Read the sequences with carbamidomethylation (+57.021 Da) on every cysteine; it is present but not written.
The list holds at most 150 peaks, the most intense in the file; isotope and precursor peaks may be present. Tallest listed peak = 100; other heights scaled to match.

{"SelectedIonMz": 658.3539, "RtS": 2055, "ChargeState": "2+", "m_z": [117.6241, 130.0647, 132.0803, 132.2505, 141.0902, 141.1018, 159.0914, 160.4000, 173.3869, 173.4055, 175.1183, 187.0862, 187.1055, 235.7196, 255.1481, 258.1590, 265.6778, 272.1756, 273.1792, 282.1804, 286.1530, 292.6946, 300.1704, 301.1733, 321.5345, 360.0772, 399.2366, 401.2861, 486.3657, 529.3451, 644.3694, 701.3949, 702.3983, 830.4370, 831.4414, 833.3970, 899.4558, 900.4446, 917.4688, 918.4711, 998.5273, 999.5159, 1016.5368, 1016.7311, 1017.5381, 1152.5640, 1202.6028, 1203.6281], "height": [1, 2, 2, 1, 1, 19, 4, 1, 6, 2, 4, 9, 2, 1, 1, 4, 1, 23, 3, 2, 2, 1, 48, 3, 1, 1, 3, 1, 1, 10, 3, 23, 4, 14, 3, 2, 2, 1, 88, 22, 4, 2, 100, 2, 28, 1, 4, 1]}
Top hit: LWVSEGDQLLR
Match confidence: very strong
Runners-up: n/a
Mods: none | Elemental formula: C59H94N16O18 | Calculated mass: 1314.6932 Da | Precursor error: +0.0 ppm | Intensity explained: 87% | Bond coverage: 8 of 10 | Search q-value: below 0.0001 | Cleavage: one end was not made by the enzyme
Peak annotations: 159.0914 is imm. W, 175.1183 is y1, 187.1055 is internal-VS, 258.1590 is internal-WV-CO, 272.1756 is a2, 273.1792 is a2 isotope, 286.1530 is internal-WV, 300.1704 is b2, 301.1733 is b2 isotope, 399.2366 is b3, 401.2861 is y3, 529.3451 is y4, 644.3694 is y5, 701.3949 is y6, 702.3983 is y6 isotope, 830.4370 is y7, 831.4414 is y7 isotope, 899.4558 is y8-H2O, 900.4446 is y8-NH3, 917.4688 is y8, 918.4711 is y8 isotope, 998.5273 is y9-H2O, 999.5159 is y9-NH3, 1016.5368 is y9, 1017.5381 is y9 isotope

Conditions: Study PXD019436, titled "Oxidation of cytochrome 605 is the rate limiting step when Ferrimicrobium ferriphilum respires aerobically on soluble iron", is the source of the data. The sample under study is from Ferrimicrobium acidiphilum DSM 19497. The sample: run type: fraction series; strain: DSM 19497; material: cells; fraction: basic reverse phase fraction 11. Cleavage enzyme: trypsin. These are HCD spectra acquired on Orbitrap Fusion.